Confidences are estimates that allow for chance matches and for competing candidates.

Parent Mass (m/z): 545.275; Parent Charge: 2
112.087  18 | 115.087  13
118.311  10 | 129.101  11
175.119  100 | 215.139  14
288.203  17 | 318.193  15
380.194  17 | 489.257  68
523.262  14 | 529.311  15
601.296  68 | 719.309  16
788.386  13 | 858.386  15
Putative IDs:
#1 LTRDDWQR - 0.95
Mods: none
Matched intensity: 71%
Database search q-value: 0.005
Order not fixed by the main ion series: L1-T2, W6-Q7
Matched peaks: 175.119 (y1) | 489.257 (y3) | 719.309 (y5) | 215.139 (b2) | 601.296 (b5) | 858.386 (y6-17) | 112.087 (immonium R-17)

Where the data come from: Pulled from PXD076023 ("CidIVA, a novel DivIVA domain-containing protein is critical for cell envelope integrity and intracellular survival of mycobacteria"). FLAG immunoprecipitation from cell lysates; reduction with TCEP, alkylation with iodoacetamide, trypsin digestion 16 h at 37 °C, C18 cleanup; LC-MS/MS on Orbitrap, Proteome Discoverer results. Experimental condition: organism: Mycobacterium smegmatis; material: cell lysate immunoprecipitate; treatment: anti-FLAG pull-down; time: 12 h growth. Cleavage enzyme: trypsin. Fragmentation: HCD; instrument: orbitrap.